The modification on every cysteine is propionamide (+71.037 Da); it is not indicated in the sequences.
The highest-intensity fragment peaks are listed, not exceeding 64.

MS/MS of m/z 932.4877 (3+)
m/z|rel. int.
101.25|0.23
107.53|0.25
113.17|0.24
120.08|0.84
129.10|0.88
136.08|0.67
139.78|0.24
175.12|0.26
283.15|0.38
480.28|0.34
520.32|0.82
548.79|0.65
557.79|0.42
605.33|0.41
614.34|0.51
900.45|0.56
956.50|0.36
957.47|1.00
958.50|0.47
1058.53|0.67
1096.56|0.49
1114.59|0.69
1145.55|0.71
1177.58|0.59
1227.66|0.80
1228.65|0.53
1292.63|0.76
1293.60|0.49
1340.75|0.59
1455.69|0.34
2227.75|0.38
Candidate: KAASELINEGTLIYFSTGSTTMYGLK
Est. probability: 90%
Runners-up: n/a
Modified residues: none
Molecular formula: C125H199N29O41S
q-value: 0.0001
Observed mass: 2794.441 Da
Residues whose order the peaks leave open: K1-E9, G10-T11, S19-M22, Y23-K26
Fragment ions:
120.08: immonium F
129.10: y1-H2O
136.08: immonium Y
480.28: y4
548.79: b11-H2O 2+
557.79: b11 2+
605.33: b12-H2O 2+
614.34: b12 2+
900.45: y8
956.50: b9
957.47: y9
1058.53: y10
1096.56: b11-H2O
1114.59: b11
1145.55: y11
1227.66: b12
1292.63: y12
1340.75: b13
1455.69: y13

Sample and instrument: The biological source of the sample is Desulfofundulus sp. TPOSR. Experimental condition: strain: TPOSR (DSM 110707); genome: GCF_011393055.1; material: cells; treatment: lactate (20 mM) as electron donor; time: mid-exponential phase. Proteolytic enzyme: trypsin. Instrument and fragmentation method: Orbitrap Exploris 480, HCD.